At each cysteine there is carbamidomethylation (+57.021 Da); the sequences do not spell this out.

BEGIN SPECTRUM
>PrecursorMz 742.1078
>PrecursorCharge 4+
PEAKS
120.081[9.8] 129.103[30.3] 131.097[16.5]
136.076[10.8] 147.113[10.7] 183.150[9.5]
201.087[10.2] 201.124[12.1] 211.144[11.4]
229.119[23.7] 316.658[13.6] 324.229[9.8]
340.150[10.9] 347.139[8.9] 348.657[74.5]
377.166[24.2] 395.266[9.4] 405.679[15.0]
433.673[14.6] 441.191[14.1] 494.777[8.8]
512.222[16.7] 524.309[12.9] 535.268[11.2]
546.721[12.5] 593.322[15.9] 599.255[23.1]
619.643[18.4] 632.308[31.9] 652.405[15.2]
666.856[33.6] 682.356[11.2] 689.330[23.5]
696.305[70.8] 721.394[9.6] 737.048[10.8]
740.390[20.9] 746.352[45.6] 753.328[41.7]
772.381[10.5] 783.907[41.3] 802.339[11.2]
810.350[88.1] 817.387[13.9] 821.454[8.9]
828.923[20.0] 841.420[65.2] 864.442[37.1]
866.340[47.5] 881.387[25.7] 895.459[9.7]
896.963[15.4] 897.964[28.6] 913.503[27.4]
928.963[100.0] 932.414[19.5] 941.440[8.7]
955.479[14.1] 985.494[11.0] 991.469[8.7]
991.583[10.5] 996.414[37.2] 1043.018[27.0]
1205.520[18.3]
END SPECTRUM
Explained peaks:
129.103  y1-H2O
147.113  y1
183.150  int(PI-CO)
201.087  int(AE)
201.124  int(ID-CO)
211.144  int(PI)
229.119  int(ID)
316.658  y6-CH4SO^2
324.229  int(PIL)
347.139  b3
348.657  y6^2
377.166  y7^2
395.266  int(PILA)
405.679  y8^2
433.673  b7^2
512.222  y4
524.309  int(PILAE)
546.721  b9^2
599.255  y5
619.643  b16^3
632.308  y6-CH4SO
689.330  y7-CH4SO
696.305  y6
746.352  y8-CH4SO
753.328  y7
772.381  b13^2
802.339  b7-CH4SO
810.350  y8
817.387  y9-CH4SO
828.923  b14^2
864.442  b15^2
866.340  b7
881.387  y9
928.963  b16^2
932.414  y10-CH4SO
996.414  y10
1043.018  b18^2
1205.520  b10
Proposed sequence: M[Oxidation]AQM[Oxidation]KEDPELKPILAEIDAGGPSAM[Oxidation]M[Oxidation]K
Est. probability: 99%
PTMs: oxidation on M1, oxidation on M4, oxidation on M25 and oxidation on M26 | Chemical formula: C124H209N31O44S4 | Monoisotopic mass: 2964.3953 Da | Share of listed intensity explained: 70% | Bond coverage: 16 of 26 | Source protein: Ankyrin repeat domain-containing protein 2B (AKR2B, Q29Q26) | Protein positions: 156-182 | Organism: Arabidopsis thaliana | Neutral mass: 2964.402 Da | Residues whose order the peaks leave open: M1-Q3, M4-D7, P8-E9, K11-I13, A24-M26

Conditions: Species sampled: Arabidopsis thaliana. MS instrument: Orbitrap Fusion Lumos.